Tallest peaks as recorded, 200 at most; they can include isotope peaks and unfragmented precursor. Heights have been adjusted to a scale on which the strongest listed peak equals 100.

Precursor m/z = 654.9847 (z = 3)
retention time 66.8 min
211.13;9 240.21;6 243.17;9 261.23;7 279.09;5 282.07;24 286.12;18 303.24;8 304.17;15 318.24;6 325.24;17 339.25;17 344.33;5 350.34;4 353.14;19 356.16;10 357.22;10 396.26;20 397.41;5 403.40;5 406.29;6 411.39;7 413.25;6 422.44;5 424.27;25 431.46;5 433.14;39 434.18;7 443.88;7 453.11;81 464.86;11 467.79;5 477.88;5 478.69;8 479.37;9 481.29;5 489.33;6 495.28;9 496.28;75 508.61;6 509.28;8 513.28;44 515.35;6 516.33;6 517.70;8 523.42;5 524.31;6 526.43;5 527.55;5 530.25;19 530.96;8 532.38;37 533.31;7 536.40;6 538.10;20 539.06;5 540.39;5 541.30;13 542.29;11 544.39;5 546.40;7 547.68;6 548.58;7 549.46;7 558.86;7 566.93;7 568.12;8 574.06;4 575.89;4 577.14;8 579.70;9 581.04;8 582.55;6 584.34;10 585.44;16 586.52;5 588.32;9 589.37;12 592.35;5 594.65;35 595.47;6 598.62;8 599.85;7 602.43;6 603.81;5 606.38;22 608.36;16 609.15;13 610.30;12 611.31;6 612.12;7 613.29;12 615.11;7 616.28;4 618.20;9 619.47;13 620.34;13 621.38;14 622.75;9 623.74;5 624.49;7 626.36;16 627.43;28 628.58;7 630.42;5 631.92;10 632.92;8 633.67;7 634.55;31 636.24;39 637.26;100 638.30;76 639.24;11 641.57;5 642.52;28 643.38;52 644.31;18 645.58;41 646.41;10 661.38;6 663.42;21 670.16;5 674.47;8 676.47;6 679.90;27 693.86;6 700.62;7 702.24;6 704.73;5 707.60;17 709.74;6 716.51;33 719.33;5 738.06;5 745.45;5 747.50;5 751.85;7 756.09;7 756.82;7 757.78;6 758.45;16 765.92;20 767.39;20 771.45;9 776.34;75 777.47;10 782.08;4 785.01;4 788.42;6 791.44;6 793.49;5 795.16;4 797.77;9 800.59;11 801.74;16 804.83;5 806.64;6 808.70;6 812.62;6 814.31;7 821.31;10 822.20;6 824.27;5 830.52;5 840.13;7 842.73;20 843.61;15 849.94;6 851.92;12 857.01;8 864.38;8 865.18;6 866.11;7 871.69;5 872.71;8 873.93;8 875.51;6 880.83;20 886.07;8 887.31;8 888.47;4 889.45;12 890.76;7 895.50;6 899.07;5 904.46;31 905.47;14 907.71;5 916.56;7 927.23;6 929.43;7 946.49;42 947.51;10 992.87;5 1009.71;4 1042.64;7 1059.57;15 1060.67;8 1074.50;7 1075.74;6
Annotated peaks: 243.17 b2-H2O, 261.23 b2, 304.17 y2, 318.24 b3, 433.14 y3, 434.18 y3 iso1, 530.25 b10++, 532.38 y4, 533.31 y4 iso1, 546.40 b5, 588.32 y10++, 594.65 b11++, 645.58 y11++, 661.38 y5, 674.47 b6, 716.51 b13++, 765.92 b14++, 776.34 y6, 777.47 y6 iso1, 788.42 b7, 851.92 y15++, 889.45 b8, 904.46 y7, 905.47 y7 iso1, 946.49 b9, 947.51 b9 iso1, 1059.57 b10, 1060.67 b10 iso1, 1074.50 y9
Best hit: LFGLDQNTGLQDEVEER
Confidence in the match: 99%
Next best: none found
Mods: none
Formula: C83H131N23O32
Intensity explained: 22%
Cleavages seen: 13 of 16
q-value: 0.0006
Observed mass: 1961.932 Da
Order not shown by the fragments: L1-F2, L4-D5, E16-R17

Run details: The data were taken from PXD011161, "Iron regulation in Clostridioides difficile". Source organism: Clostridioides difficile 050-P50-2011. Cleaved with trypsin. These are CID spectra acquired on LTQ Orbitrap Elite. Fragment m/z values are accurate only to about 0.5.